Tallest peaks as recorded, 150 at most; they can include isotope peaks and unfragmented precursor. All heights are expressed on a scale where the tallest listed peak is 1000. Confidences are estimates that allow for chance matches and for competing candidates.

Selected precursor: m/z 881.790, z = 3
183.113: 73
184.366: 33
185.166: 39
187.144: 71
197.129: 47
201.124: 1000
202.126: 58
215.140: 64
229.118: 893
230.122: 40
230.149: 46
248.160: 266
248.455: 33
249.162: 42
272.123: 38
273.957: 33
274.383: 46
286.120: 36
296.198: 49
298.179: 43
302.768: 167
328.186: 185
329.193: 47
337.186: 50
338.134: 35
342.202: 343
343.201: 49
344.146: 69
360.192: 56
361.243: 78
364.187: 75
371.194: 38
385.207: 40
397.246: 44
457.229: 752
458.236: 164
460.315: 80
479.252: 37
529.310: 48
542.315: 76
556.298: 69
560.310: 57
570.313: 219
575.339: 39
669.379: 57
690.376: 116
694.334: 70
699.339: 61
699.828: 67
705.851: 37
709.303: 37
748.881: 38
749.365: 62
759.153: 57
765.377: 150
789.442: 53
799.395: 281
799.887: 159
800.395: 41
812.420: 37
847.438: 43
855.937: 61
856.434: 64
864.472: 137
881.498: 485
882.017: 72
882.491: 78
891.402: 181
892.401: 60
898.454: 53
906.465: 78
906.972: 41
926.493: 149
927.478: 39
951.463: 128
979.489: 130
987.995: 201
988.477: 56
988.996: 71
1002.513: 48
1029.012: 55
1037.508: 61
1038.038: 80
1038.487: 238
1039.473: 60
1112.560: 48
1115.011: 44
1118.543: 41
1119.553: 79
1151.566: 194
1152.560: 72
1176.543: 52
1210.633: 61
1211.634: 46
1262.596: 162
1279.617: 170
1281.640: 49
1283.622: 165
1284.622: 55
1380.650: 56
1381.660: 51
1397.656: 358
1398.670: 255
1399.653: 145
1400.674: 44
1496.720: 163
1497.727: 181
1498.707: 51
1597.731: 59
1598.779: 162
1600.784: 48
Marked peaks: 248.160 is y2, 361.243 is y3, 460.315 is y4, 575.339 is y5, 690.376 is y6, 789.442 is y7, 926.493 is y8, 1112.560 is y10, 1283.622 is y12, 1397.656 is y13, 699.339 is y13 2+, 1496.720 is y14, 748.881 is y14 2+, 799.395 is y15 2+, 855.937 is y16 2+, 906.465 is y17 2+, 987.995 is y18 2+, 1037.508 is y19 2+, 1151.566 is y21 2+, 229.118 is b2, 342.202 is b3, 457.229 is b4, 570.313 is b5, 669.379 is b6, 230.149 is y2-H2O, 1380.650 is y13-NH3, 847.438 is y16-NH3 2+, 979.489 is y18-NH3 2+, 1029.012 is y19-NH3 2+, 201.124 is a2, 542.315 is a5, 187.144 is internal TL-CO, 197.129 is internal TL-H2O, 215.140 is internal TL, 328.186 is internal DIV, 364.187 is internal VYT, 479.252 is internal YTLT, 202.126 is a2 13C, 230.122 is b2 13C, 249.162 is y2 13C, 458.236 is b4 13C, 856.434 is y16 2+ 13C, 906.972 is y17 2+ 13C, 1284.622 is y12 13C, 1381.660 is y13-NH3 13C, 1398.670 is y13 13C, 1497.727 is y14 13C
Putative peptide: DLLDIVYTLTVNGNGEHVDDVLTK - secure, 99%
Modifications: none | Monoisotopic mass: 2642.3439 Da | Intensity explained: 60% | Bond coverage: 19 of 23 | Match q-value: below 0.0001 | Species: Drosophila melanogaster

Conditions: Species sampled: Drosophila melanogaster. Experimental condition: material: flight muscle. Protease for the digest: trypsin. MS/MS on Q Exactive HF, fragmentation by HCD.